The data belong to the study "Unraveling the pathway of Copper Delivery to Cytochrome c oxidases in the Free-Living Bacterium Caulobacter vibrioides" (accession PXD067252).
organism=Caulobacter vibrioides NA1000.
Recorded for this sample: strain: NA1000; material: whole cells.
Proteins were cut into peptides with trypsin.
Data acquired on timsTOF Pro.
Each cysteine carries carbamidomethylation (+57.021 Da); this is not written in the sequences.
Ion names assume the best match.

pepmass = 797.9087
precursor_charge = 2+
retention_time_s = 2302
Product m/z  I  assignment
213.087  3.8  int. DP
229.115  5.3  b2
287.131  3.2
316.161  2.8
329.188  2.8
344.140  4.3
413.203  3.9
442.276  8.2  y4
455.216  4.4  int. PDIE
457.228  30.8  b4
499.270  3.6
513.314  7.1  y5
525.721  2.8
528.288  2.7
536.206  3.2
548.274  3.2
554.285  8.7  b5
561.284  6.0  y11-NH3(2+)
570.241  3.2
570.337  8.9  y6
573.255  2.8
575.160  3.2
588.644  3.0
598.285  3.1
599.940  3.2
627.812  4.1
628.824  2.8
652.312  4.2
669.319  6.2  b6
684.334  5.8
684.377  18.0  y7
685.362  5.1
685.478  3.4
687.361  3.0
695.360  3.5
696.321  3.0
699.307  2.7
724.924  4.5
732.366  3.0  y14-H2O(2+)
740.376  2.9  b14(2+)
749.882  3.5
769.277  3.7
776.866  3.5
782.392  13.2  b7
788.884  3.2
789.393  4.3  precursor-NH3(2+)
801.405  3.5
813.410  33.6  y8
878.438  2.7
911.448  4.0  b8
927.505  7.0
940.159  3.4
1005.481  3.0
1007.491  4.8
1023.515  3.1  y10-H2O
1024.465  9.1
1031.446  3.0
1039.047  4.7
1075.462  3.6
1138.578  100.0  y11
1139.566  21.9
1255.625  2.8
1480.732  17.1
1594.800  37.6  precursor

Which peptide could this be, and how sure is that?
IDLDPDIENGAGRIP (prob. 0.99)

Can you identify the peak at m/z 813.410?
m/z 813.410: y8, the last 8 residues (ENGAGRIP), charge 1+.

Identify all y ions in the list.
y4, y5, y6, y7, y8 and y11.